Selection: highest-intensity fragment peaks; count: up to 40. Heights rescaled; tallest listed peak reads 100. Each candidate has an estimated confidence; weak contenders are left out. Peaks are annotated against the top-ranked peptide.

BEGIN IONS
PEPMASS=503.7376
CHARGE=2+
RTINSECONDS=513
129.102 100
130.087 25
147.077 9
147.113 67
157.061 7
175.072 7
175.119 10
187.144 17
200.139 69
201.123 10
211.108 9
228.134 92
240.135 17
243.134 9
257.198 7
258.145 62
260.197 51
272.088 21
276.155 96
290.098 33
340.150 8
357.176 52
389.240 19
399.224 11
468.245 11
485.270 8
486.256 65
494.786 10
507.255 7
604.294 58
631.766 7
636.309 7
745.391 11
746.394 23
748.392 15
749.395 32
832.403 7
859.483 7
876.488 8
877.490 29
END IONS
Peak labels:
| m/z | ion |
|---|---|
| 129.102 | y1-H2O+ |
| 130.087 | y1-NH3+ |
| 147.077 | a2+ |
| 147.113 | y1+ |
| 157.061 | b2-H2O+ |
| 175.072 | b2+ |
| 200.139 | y2-H2O+ |
| 201.123 | y2-NH3+ |
| 272.088 | b3-H2O+ |
| 290.098 | b3+ |
| 604.294 | y6+ |
| 832.403 | y8+ |
Hits:
* SSDIPSSDAK (high)
Mass error: -0.8 ppm
Matched intensity: 37%
Backbone bonds with an ion: 4 of 9
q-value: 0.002
Neutral mass: 1005.461 Da
Order not shown by the fragments: P5-A9

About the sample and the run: Experimental condition: strain: H9c2. The digest was prepared with trypsin. Precursors were fragmented using HCD.